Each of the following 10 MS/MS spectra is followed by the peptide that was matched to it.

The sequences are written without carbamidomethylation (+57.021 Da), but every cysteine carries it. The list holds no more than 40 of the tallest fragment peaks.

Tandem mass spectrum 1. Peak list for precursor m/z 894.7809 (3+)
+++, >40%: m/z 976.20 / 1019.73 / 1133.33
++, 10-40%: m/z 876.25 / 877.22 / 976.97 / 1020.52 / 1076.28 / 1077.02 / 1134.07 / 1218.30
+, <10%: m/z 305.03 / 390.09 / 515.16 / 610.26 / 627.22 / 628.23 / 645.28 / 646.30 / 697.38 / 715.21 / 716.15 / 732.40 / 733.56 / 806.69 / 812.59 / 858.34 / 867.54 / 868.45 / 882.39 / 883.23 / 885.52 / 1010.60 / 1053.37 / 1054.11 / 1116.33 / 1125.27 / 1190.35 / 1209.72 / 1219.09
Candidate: SCGLNLSPTEPIAFPKPDAFTYTR
Reliability: fairly confident, 90%
Mods: only the fixed ones; Precursor mass error: +1.8 ppm; Backbone bonds with an ion: 7 of 23; From protein: WSC domain-containing protein (CHLRE_04g222402v5, A0A2K3DUC6); Organism: Chlamydomonas reinhardtii
Annotated peaks: 877.22 y(15) 2+ | 976.20 y(17) 2+ +PT | 1019.73 y(18) 2+ +S | 1076.28 y(19) 2+ +L | 1133.33 y(20) 2+ +N | 1218.30 y(22) 2+ +GL | 305.03 b(3) +SCG | 645.28 b(6) +LNL | 732.40 b(7) +S | 1010.60 y(18)-H2O 2+ | 515.16 b(5)-NH3 | 627.22 b(6)-H2O | 628.23 b(6)-NH3 | 715.21 b(7)-NH3 | 646.30 b(6) 13C | 716.15 b(7)-NH3 13C | 733.56 b(7) 13C

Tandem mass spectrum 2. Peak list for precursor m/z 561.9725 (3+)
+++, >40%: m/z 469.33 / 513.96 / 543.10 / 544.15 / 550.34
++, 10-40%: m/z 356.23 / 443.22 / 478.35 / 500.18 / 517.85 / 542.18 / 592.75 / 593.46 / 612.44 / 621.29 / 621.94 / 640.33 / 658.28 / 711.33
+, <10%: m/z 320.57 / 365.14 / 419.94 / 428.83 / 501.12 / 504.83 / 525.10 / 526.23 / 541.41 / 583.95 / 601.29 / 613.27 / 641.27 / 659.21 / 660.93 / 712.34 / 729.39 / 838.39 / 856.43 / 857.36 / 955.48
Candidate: DLKVDLATVAGTGPNGR
Reliability: fairly confident, 90%
Mods: none; Precursor mass error: +0.3 ppm; Backbone bonds with an ion: 6 of 16; From protein: Dihydrolipoamide acetyltransferase component of pyruvate dehydrogenase complex (CHLRE_03g158900v5, A0A2K3DW88); Organism: Chlamydomonas reinhardtii
Annotated peaks: 443.22 y(4) | 500.18 y(5) +G | 601.29 y(6) +T | 658.28 y(7) +G | 729.39 y(8) +A | 365.14 y(8) 2+ | 856.43 b(8) | 428.83 b(8) 2+ | 955.48 b(9) +V | 478.35 b(9) 2+ | 513.96 b(10) 2+ +A | 542.18 b(11) 2+ +G | 592.75 b(12) 2+ +T | 621.29 b(13) 2+ +G | 640.33 y(7)-H2O | 711.33 y(8)-H2O | 356.23 y(8)-H2O 2+ | 838.39 b(8)-H2O | 419.94 b(8)-H2O 2+ | 469.33 b(9)-H2O 2+ | 504.83 b(10)-H2O 2+ | 583.95 b(12)-H2O 2+ | 612.44 b(13)-H2O 2+ | 660.93 b(14)-H2O 2+ | 501.12 y(5) 13C | 659.21 y(7) 13C

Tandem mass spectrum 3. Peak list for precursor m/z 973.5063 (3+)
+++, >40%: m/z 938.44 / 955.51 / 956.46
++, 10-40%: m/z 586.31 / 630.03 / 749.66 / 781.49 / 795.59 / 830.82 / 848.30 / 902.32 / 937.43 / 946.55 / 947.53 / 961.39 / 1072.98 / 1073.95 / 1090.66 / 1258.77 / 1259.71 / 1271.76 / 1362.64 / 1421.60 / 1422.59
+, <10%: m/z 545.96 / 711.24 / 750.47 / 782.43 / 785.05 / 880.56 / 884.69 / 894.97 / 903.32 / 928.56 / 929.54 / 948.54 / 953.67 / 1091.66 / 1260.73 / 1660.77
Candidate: ELGFEDNAFGAGAAAPAAPAPIVPAEPVLR
Reliability: fairly confident, 90%
Mods: none; Precursor mass error: -0.1 ppm; Backbone bonds with an ion: 8 of 29; From protein: Uncharacterized protein (CHLRE_01g028500v5, A0A2K3E6J9); Organism: Chlamydomonas reinhardtii
Annotated peaks: 781.49 y(7) | 880.56 y(8) +V | 1090.66 y(10) +PI | 545.96 y(10) 2+ | 1258.77 y(12) +PA | 630.03 y(12) 2+ | 749.66 y(15) 2+ +PAA | 785.05 y(16) 2+ +A | 884.69 y(19) 2+ +GAA | 1421.60 b(15) | 711.24 b(15) 2+ | 795.59 b(17) 2+ +PA | 1660.77 b(18) +A | 830.82 b(18) 2+ | 848.30 a(8) | 782.43 y(7) 13C | 1091.66 y(10) 13C | 1259.71 y(12) 13C | 1422.59 b(15) 13C

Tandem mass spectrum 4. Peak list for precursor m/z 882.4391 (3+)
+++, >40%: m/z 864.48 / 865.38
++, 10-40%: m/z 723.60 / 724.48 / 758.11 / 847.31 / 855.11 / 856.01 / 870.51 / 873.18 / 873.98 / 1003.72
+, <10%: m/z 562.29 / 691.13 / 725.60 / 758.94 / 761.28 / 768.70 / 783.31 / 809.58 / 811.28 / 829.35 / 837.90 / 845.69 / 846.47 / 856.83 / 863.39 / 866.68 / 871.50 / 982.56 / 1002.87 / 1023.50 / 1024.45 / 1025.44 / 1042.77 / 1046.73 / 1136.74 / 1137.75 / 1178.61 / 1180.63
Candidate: VLEVLGATDGPAASSVGSCLQACLNR
Reliability: fairly confident, 90%
Mods: only the fixed ones; Precursor mass error: +0.2 ppm; Backbone bonds with an ion: 5 of 25; From protein: SRCR domain-containing protein (CHLRE_04g219050v5, A0A2K3DU40); Organism: Chlamydomonas reinhardtii
Annotated peaks: 562.29 y(4) | 761.28 y(6) +QA | 1178.61 y(10) | 982.56 y(19) 2+ | 1046.73 y(21) 2+ +GA | 1042.77 b(22) 2+ | 870.51 a(9)

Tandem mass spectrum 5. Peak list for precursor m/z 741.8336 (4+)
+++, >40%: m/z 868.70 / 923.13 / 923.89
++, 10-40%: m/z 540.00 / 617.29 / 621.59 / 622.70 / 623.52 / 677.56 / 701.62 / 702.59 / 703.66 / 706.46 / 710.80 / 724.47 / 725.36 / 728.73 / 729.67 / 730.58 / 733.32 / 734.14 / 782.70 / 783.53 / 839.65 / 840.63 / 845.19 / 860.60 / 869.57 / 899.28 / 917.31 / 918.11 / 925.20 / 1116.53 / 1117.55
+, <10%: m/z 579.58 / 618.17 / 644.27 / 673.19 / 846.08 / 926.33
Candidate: VVAYFYDEEIGNYCYGGGNPMRPHR
Reliability: fairly confident, 90%
Mods: only the fixed ones; Precursor mass error: -2.2 ppm; Backbone bonds with an ion: 6 of 24; From protein: histone deacetylase (CHLRE_09g387393v5, A0A2K3DDU4); Organism: Chlamydomonas reinhardtii
Annotated peaks: 540.00 y(10) 2+ | 701.62 y(12) 2+ +CY | 868.70 y(15) 2+ +GNY | 579.58 y(15) 3+ | 925.20 y(16) 2+ +I | 617.29 y(16) 3+ | 899.28 y(22) 3+ | 923.13 y(23) 3+ +A | 1116.53 b(9) | 782.70 b(13) 2+ or y(13) 2+

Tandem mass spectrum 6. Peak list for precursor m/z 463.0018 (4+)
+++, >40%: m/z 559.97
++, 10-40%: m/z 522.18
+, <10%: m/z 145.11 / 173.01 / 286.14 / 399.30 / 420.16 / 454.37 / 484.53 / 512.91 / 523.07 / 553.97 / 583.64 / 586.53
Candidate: TALLAHAFATGSPLHWR
Reliability: fairly confident, 90%
Mods: none; Precursor mass error: -0.8 ppm; Backbone bonds with an ion: 4 of 16; From protein: Uncharacterized protein (CHLRE_07g313450v5, A0A2K3DII2); Organism: Chlamydomonas reinhardtii
Annotated peaks: 484.53 y(13) 3+ | 522.18 y(14) 3+ +L | 559.97 y(15) 3+ +L | 583.64 y(16) 3+ +A | 173.01 b(2) +TA | 286.14 b(3) +L | 145.11 a(2)

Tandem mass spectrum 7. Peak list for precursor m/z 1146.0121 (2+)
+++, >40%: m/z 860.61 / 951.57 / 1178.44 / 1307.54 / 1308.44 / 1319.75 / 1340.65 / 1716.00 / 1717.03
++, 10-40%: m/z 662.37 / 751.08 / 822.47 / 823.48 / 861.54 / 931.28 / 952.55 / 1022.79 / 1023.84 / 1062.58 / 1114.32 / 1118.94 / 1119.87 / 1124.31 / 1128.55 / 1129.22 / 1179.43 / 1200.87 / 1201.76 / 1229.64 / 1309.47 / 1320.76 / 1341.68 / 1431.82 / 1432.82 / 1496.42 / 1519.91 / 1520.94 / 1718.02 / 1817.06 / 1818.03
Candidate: FPWSGTDRDYDYEELLER
Reliability: fairly confident, 90%
Mods: none; Precursor mass error: -3.6 ppm; Backbone bonds with an ion: 4 of 17; From protein: Eukaryotic translation initiation factor 2 subunit beta (CHLRE_12g531550v5, A0A2K3D4U8); Organism: Chlamydomonas reinhardtii
Annotated peaks: 951.57 y(7) | 1229.64 y(9) +YD | 751.08 y(11) 2+ +RD | 931.28 y(15) 2+ | 1062.58 b(9) | 1340.65 b(11) +YD | 952.55 y(7) 13C | 1341.68 b(11) 13C

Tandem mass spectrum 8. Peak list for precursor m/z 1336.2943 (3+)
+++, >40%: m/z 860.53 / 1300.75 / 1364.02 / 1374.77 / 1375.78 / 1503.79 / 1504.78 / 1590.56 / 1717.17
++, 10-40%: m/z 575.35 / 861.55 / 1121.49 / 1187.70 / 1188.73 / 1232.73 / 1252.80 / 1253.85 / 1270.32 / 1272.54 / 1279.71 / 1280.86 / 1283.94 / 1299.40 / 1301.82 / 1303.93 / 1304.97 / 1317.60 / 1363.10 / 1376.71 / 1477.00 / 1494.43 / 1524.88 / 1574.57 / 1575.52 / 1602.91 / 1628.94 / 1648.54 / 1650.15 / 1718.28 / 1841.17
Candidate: AAALPASAVCFQLTCSGQSLNGAEVEPCSAVWVDPDTK
Reliability: fairly confident, 90%
Mods: only the fixed ones; Precursor mass error: +1.6 ppm; Backbone bonds with an ion: 10 of 37; From protein: Kazal-like domain-containing protein (CHLRE_14g632450v5, A0A2K3CYT0); Organism: Chlamydomonas reinhardtii
Annotated peaks: 575.35 y(5) | 860.53 y(7) +WV | 1374.77 y(12) | 1503.79 y(13) +E | 1602.91 y(14) +V | 1303.93 y(24) 2+ | 1841.17 y(34) 2+ | 1187.70 b(12) | 1300.75 b(13) +L | 1252.80 b(25) 2+ | 1317.60 b(26) 2+ +E | 1524.88 b(30) 2+ | 1574.57 b(31) 2+ +V | 1717.17 b(33) 2+ +WV | 861.55 y(7) 13C | 1188.73 b(12) 13C | 1301.82 b(13) 13C | 1375.78 y(12) 13C | 1504.78 y(13) 13C

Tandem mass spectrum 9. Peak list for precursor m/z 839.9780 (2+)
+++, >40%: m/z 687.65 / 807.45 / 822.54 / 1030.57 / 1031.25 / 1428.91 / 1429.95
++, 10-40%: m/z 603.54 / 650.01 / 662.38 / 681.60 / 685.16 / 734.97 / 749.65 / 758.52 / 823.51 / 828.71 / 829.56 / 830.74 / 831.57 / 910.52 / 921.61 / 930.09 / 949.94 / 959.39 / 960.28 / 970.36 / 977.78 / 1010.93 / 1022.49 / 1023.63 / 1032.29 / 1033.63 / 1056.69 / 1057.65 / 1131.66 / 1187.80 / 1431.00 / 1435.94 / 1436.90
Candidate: HIASTINIAGTSLGVPK
Reliability: fairly confident, 90%
Mods: none; Precursor mass error: +0.0 ppm; Backbone bonds with an ion: 5 of 16; From protein: Phospholipid:diacylglycerol transferase (PDAT1, H6V961); Organism: Chlamydomonas reinhardtii
Annotated peaks: 758.52 y(8) | 829.56 y(9) +A | 1056.69 y(11) +NI | 1428.91 y(15) | 921.61 b(9) | 1435.94 b(15) | 830.74 p-H2O 2+ | 1057.65 y(11) 13C | 1429.95 y(15) 13C | 1436.90 b(15) 13C

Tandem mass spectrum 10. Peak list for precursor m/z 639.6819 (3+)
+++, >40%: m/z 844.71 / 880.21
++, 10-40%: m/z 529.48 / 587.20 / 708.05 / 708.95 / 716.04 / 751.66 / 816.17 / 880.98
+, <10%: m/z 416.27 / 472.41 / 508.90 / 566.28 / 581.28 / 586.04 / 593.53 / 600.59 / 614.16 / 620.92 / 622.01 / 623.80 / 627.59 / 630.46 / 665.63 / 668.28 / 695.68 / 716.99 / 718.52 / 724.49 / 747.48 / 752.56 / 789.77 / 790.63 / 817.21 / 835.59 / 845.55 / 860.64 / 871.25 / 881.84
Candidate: SAAGEATEALRITSAELVK
Reliability: confident, 99%
Mods: none; Precursor mass error: +1.3 ppm; Backbone bonds with an ion: 9 of 18; From protein: acetyl-CoA carboxytransferase (CHLRE_12g519100v5, A8J646); Organism: Chlamydomonas reinhardtii
Annotated peaks: 747.48 y(7) | 860.64 y(8) +I | 508.90 y(9) 2+ +R | 665.63 y(12) 2+ +EAL | 716.04 y(13) 2+ +T | 751.66 y(14) 2+ +A | 816.17 y(15) 2+ +E | 844.71 y(16) 2+ +G | 880.21 y(17) 2+ +A | 587.20 y(17) 3+ | 416.27 b(5) | 529.48 b(11) 2+ | 586.04 b(12) 2+ +I | 627.59 b(13)-H2O 2+

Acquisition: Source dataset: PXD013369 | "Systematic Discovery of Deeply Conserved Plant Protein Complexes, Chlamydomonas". Organism of origin: Chlamydomonas reinhardtii. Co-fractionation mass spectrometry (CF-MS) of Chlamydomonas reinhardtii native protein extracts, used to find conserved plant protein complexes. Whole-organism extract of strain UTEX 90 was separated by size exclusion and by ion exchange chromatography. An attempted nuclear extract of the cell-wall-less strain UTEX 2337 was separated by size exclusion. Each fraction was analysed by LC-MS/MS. The sample was digested using trypsin. Fragment m/z values are accurate only to about 0.5.